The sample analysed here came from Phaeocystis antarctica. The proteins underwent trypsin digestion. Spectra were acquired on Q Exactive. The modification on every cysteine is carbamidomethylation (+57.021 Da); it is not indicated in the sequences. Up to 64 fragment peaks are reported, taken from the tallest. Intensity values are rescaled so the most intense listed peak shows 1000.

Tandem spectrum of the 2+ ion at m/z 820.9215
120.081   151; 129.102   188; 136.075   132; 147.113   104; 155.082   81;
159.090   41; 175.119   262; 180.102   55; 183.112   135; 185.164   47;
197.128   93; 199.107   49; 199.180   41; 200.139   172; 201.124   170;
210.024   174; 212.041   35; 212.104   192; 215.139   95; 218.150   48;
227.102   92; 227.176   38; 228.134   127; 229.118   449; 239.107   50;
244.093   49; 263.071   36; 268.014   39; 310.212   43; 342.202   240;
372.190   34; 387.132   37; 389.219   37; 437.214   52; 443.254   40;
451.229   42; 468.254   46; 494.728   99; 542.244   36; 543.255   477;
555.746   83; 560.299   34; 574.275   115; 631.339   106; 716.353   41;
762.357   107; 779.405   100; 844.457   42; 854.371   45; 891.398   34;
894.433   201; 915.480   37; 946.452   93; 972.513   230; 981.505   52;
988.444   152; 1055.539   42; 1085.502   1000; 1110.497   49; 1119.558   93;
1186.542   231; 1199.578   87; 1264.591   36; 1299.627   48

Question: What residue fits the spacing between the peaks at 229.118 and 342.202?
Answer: The interval measures 113.084 and matches leucine or isoleucine (L/I), residue mass 113.084.

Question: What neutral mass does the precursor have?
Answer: Computed: 1639.828 Da. Method: (m/z − 1.00728) × 2.

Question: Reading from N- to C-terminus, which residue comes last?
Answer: That is arginine (R).

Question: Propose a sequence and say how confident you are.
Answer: VELLTPPEGCAIGER
Conf.: 0.99

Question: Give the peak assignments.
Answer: 175.119: y1, 197.128: int LT-H2O, 199.107: int TP, 199.180: int LL-CO, 201.124: a2, 215.139: int LT, 227.102: int PE, 227.176: int LL, 229.118: b2, 342.202: b3, 494.728: y9 2+, 543.255: y10 2+, 762.357: y7, 891.398: y8, 988.444: y9, 1085.502: y10, 1186.542: y11, 1299.627: y12
Probable second peptide in the scan: KGPNAPDVDM(ox)SVLM(ox)GANVANEVAK [z=3] - 147.113: y1, 218.150: y2, 468.254: b5, 560.299: y5, 631.339: y6, 779.405: b8, 844.457: y8, 894.433: b9, 972.513: y10